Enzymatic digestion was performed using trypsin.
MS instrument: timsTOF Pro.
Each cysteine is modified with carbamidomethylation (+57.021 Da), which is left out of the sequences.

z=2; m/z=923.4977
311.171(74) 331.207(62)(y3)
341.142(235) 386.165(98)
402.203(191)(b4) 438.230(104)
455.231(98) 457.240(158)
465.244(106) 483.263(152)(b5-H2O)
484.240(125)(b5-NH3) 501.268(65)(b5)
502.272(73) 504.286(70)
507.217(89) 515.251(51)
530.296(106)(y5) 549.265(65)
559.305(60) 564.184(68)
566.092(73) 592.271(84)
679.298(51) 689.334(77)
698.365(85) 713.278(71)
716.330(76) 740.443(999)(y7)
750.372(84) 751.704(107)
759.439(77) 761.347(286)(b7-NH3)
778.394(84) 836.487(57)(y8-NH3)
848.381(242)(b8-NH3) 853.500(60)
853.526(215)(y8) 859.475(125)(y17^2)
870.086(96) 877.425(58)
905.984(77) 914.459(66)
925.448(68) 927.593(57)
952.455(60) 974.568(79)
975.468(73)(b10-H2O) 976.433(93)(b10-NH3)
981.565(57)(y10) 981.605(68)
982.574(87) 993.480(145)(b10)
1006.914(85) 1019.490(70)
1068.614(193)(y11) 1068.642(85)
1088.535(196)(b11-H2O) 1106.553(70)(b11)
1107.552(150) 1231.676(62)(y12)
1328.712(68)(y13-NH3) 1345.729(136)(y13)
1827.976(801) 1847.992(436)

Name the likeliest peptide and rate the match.
QTATVNYSGALPLAQGVR (prob. 99%)

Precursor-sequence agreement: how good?
m/z (calc) = 923.4945; error = +3.5 ppm.

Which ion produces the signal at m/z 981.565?
The peak at m/z 981.565 comes from y10, that is, the last 10 residues (GALPLAQGVR), charge 1+.

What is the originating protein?
aldehyde dehydrogenase (NAD(+)) (CCNA_01274, A0A0H3C7Q9), residues 487 to 504.

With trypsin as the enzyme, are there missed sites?
The peptide contains none.